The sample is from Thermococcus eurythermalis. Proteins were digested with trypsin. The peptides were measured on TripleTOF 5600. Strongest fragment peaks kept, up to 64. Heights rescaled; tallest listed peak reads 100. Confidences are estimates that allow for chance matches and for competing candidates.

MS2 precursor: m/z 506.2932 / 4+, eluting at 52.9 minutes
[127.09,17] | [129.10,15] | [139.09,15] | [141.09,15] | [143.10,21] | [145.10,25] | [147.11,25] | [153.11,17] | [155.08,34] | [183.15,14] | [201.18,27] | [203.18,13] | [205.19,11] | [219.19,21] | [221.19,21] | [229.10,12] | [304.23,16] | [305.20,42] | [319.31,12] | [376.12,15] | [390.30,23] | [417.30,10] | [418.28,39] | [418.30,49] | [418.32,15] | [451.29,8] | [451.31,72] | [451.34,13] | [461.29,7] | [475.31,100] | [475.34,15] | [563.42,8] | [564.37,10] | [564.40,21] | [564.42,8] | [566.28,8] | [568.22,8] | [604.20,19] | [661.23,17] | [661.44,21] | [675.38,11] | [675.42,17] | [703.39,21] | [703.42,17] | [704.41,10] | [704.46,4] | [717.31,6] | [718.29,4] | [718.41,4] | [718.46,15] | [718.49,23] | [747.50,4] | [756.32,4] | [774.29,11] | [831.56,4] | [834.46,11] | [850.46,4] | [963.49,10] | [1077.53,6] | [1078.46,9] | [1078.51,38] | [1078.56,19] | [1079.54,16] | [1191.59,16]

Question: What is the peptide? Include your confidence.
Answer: (+304.21)-IGPMMEDIIGPIK(+304.21)
Posterior probability: 99%
Other possibilities: none

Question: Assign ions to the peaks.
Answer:
  451.31 y1+ +K(+304.21)
  564.40 y2+ +I
  661.44 y3+ +P
  718.46 y4+ +G
  831.56 y5+ +I
  418.30 b1+ +(+304.21)-I
  475.31 b2+ +G
  703.42 b4+ +PM
  834.46 b5+ +M
  963.49 b6+ +E
  1078.51 b7+ +D
  1191.59 b8+ +I
  390.30 a1+
  675.42 a4+
  376.12 internal MED
  604.20 internal PMMED

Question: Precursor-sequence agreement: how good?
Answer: A theoretical m/z of 506.2951 puts the error at -3.8 ppm.